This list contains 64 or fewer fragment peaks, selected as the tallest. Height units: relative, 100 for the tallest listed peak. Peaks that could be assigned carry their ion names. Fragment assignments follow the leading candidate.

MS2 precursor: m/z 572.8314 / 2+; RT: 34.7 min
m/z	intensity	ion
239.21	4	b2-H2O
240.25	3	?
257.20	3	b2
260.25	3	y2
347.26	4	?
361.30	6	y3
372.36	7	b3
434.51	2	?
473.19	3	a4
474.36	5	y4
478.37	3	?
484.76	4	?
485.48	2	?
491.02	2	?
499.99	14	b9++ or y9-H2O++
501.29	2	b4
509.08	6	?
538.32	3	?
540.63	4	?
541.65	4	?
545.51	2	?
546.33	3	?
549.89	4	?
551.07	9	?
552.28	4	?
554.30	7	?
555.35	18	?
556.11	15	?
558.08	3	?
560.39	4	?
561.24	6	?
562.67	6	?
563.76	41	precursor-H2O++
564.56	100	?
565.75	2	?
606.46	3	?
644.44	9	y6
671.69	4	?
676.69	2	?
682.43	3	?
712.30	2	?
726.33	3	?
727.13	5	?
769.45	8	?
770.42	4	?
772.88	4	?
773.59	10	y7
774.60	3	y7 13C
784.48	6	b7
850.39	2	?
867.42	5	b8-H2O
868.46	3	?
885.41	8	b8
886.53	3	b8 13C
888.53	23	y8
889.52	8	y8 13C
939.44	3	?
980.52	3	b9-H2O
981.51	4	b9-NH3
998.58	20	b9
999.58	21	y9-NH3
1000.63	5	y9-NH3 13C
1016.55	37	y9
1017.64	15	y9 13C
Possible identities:
1. KQDEGLLTIK, probability 99%
Modifications: none; Chemical formula: C50H89N13O17; Monoisotopic mass: 1143.6499 Da; Stretches of unproven order: G5-L6

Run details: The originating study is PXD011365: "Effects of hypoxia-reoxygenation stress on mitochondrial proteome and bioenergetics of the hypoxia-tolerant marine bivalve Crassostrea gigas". Species of origin: Magallana gigas. The sample: material: gill mitochondria. enzyme=trypsin. Fragmentation mode: CID. Fragment m/z values are accurate only to about 0.5.